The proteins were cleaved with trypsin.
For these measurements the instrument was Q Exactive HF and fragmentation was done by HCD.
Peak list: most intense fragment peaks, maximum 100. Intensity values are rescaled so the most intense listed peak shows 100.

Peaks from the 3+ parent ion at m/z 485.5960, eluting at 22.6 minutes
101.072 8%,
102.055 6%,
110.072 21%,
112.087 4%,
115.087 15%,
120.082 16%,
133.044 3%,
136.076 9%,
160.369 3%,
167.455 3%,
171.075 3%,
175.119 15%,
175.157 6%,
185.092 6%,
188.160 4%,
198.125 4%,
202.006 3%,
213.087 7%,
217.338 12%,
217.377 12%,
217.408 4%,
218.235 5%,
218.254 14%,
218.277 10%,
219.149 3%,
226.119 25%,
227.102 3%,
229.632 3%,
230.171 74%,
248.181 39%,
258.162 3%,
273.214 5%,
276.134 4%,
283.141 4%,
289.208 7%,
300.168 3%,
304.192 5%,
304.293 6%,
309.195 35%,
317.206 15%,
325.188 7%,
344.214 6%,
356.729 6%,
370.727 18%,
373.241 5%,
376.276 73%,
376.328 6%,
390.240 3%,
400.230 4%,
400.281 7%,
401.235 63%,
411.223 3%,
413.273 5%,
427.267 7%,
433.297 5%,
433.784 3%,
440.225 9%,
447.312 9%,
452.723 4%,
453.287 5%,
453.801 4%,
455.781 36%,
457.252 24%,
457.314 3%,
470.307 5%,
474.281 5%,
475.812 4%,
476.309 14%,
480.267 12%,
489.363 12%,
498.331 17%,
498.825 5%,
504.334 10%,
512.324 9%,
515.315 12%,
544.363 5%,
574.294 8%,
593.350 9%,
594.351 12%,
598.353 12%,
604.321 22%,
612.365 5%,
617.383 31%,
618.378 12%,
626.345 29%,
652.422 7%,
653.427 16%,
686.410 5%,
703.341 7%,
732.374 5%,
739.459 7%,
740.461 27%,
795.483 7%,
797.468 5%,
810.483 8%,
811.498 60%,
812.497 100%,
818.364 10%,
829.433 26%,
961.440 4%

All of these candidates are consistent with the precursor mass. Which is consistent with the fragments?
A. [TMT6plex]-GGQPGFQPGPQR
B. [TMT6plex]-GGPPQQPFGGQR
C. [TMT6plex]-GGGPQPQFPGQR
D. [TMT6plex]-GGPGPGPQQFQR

C, which is [TMT6plex]-GGGPQPQFPGQR. Per candidate, the matched b and y ions number 6 for A, 2 for B, 8 for C and 2 for D.

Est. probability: 99%
Fragment ions: 175.119 (y1), 457.252 (y4), 604.321 (y5), 732.374 (y6), 829.433 (y7), 344.214 (b2), 401.235 (b3), 626.345 (b5), 440.225 (y4-NH3), 373.241 (a3), 598.353 (a5), 101.072 (immonium Q), 112.087 (immonium R-NH3), 120.082 (immonium F), 230.171 (tag ion)